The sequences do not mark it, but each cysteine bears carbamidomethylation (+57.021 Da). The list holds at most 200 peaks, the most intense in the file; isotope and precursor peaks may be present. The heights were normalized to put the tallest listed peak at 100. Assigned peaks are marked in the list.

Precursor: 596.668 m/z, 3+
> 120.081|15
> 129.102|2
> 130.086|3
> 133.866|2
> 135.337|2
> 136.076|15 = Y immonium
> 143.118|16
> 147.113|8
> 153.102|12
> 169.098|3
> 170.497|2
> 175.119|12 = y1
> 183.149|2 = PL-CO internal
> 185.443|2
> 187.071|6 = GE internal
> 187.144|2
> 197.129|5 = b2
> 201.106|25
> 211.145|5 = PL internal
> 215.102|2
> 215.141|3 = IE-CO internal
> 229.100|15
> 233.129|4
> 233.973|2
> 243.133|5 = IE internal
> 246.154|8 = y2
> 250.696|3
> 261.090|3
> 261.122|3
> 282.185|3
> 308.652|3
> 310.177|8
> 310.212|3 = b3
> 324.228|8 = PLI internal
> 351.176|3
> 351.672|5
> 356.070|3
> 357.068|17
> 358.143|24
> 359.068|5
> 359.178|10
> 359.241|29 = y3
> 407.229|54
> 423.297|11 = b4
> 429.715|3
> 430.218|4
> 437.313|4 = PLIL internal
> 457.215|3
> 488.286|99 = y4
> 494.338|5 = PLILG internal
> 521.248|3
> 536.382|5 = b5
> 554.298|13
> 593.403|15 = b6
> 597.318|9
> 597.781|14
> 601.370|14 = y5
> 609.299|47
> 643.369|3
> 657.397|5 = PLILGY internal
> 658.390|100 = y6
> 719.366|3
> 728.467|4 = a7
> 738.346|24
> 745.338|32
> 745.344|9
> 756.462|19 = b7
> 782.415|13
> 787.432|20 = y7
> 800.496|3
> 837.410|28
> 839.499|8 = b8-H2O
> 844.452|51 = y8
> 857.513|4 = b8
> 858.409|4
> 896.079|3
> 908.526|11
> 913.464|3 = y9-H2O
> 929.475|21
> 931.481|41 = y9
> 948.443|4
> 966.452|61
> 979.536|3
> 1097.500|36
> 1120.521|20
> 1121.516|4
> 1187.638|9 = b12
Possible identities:
* VPLILGYTSGEGIEIAR (0.99)
Formula: C81H134N20O25
Matched intensity: 45%
Cleavages seen: 15 of 16
Taxon: Trichoplusia ni

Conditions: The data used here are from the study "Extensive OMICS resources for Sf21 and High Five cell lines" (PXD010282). Organisms in this study: Spodoptera frugiperda and Trichoplusia ni. Sample conditions: strain: High Five; material: cells; extract: tryptic peptides, high pH reversed-phase prefractionated; method: MaxQuant Andromeda peak list, HCD FTMS. Proteolysis: trypsin. The peak lists were processed by MaxQuant, which moves fragments of known charge to their 1+ m/z.